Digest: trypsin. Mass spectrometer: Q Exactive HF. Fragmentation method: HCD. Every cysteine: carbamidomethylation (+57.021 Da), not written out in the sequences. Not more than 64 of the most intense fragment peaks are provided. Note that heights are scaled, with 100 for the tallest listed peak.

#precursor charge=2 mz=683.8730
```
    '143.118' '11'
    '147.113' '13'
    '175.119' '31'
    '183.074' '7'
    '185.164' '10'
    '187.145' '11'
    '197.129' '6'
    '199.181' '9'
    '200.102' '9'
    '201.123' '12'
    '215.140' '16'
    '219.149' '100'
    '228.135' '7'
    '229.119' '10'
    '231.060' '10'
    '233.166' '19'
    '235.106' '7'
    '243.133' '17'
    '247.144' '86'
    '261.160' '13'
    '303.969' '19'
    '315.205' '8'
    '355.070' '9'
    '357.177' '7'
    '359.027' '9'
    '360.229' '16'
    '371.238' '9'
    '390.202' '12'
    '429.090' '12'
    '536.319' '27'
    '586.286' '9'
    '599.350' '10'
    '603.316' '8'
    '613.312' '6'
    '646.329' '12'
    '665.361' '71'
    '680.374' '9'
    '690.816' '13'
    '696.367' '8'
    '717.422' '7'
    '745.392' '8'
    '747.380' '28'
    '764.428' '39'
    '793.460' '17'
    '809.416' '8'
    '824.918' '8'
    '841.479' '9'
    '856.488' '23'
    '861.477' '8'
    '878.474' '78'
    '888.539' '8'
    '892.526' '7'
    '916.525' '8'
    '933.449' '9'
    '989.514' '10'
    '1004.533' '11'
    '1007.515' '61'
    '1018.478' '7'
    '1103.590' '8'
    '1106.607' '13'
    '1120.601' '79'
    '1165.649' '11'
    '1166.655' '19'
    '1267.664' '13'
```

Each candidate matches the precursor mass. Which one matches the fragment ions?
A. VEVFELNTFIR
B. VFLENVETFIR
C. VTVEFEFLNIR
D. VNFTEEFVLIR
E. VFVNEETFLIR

Option: B; peptide: VFLENVETFIR.

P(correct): 99%
Ions assigned: y1 = 175.12, int. VE-CO = 201.12, int. LE-CO = 215.14, a2 = 219.15, int. VE = 229.12, int. FL-CO = 233.17, int. LE = 243.13, b2 = 247.14, int. FL = 261.16, int. LEN = 357.18, b3 = 360.23, int. FLE = 390.20, y4 = 536.32, b5-NH3 = 586.29, b5 = 603.32, y5 = 665.36, y6 = 764.43, y7 = 878.47, y8-H2O = 989.51, y8 = 1007.52, y9 = 1120.60, y10 = 1267.66